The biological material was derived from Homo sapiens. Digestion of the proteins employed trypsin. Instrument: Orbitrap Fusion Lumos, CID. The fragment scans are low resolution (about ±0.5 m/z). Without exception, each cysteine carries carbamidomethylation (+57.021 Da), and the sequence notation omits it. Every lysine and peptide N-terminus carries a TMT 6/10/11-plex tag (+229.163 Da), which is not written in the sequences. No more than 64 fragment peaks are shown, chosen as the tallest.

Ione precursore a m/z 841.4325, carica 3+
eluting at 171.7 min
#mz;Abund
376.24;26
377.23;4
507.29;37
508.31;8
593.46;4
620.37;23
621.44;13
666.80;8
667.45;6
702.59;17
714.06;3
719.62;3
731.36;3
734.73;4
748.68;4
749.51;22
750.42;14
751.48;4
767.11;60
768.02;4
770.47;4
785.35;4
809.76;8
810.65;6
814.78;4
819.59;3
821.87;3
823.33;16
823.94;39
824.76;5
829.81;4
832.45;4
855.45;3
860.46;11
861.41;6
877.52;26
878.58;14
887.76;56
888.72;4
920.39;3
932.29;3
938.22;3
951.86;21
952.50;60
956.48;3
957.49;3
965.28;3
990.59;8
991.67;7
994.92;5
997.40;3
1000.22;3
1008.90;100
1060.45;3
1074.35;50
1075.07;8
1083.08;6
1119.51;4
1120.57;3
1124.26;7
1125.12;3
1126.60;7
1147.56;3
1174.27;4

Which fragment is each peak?
y1: 376.24
y1 M+1: 377.23
y2: 507.29
y2 M+1: 508.31
y3: 620.37
b11++: 666.80
b12++: 702.59
y4: 749.51
b13++: 767.11
b14++: 823.33
b7: 855.45
y5-NH3: 860.46
y5-NH3 M+1: 861.41
y5: 877.52
y5 M+1: 878.58
b15++: 887.76
b16++: 951.86
b8: 956.48
y6: 990.59
b17++: 1008.90
b18++: 1074.35

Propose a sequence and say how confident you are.
1) GHGGGFLTSCEAELQELMK | 99%

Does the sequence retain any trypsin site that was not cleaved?
Missed sites: 0.

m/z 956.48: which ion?
What appears at m/z 956.48 is b8, namely the first 8 residues (GHGGGFLT), charge 1+.

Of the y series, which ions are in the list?
y1, y2, y3, y4, y5 and y6.

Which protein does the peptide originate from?
Centrosomal protein of 63 kDa (CEP63, Q96MT8), residues 12 to 30.